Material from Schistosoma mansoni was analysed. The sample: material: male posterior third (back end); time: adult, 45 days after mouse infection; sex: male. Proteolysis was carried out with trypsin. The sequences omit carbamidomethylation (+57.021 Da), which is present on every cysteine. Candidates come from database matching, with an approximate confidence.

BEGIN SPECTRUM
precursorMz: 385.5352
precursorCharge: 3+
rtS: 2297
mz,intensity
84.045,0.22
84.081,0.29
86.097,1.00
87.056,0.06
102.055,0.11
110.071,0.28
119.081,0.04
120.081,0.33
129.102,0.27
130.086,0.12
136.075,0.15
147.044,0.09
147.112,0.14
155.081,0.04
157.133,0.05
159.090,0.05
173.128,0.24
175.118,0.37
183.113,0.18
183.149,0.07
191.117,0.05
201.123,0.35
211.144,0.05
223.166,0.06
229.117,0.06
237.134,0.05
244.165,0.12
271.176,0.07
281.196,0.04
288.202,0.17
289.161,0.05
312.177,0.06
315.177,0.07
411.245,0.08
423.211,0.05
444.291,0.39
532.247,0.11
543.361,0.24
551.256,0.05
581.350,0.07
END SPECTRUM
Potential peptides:
1) TQVHWEINK [tentative]
2) TGSSTSLSSSLK [speculative]
The fragments do not clearly separate these candidates.
Measured neutral mass: 1153.584 Da
What each peak is for the leading candidate:
ion	m/z
y1+	147.112
y1-H2O+	129.102
y1-NH3+	130.086
int. VHW	423.211
imm(E-H2O)	84.045
imm(K-NH3)	84.081
imm(L/I)	86.097
imm(N)	87.056
imm(E)	102.055
imm(H)	110.071
imm(W)	159.090